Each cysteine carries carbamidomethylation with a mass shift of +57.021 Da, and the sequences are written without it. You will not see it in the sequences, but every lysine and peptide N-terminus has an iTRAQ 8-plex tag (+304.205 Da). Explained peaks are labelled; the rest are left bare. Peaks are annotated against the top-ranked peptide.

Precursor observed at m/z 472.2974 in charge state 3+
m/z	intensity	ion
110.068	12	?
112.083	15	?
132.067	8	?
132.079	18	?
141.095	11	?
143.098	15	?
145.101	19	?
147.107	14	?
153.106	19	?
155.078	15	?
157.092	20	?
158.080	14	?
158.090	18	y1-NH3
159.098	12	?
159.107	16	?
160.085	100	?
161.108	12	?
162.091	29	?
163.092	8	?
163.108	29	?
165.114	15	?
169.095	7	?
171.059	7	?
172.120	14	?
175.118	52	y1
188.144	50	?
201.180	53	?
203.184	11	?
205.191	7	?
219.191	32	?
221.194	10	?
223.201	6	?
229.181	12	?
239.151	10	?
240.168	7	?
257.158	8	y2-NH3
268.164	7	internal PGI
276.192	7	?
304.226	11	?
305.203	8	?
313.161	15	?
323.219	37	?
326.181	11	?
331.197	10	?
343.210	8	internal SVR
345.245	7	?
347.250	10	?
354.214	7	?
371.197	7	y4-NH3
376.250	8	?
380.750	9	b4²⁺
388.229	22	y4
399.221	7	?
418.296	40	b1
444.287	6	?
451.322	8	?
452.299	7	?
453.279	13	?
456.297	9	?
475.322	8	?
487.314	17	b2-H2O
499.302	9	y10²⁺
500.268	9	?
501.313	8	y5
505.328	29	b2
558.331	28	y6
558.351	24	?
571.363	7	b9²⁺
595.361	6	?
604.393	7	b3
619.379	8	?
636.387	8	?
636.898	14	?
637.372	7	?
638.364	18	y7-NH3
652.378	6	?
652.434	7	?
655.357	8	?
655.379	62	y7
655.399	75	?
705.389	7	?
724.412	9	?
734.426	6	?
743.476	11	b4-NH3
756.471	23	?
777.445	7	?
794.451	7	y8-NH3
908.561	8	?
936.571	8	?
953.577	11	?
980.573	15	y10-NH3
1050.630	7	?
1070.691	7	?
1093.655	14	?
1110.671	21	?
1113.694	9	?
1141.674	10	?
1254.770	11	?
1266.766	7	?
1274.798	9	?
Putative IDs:
1. LSVRPGIGGVR | 0.99
Modified residues: only the fixed ones
Formula: C55[13C]7H111N20[15N]O16
Precursor error: -1.4 ppm
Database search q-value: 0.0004
Measured neutral mass: 1413.870 Da

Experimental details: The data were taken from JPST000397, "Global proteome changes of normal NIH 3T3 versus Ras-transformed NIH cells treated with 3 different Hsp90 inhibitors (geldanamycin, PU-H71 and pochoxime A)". The biological material was derived from Mus musculus. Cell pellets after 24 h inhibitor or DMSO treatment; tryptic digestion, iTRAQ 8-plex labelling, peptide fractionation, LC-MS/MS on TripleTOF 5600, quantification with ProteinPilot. Recorded for this sample: material: cultured fibroblast cells; time: 24 h treatment; medium: DMEM with 10% fetal bovine serum; mixed in run: normal NIH-3T3 and Ras-transformed NIH-3T3 cells treated with vehicle (DMSO), geldanamycin, PU-H71 or pochoxime A. The proteins underwent trypsin digestion. Which instrument? TripleTOF 5600.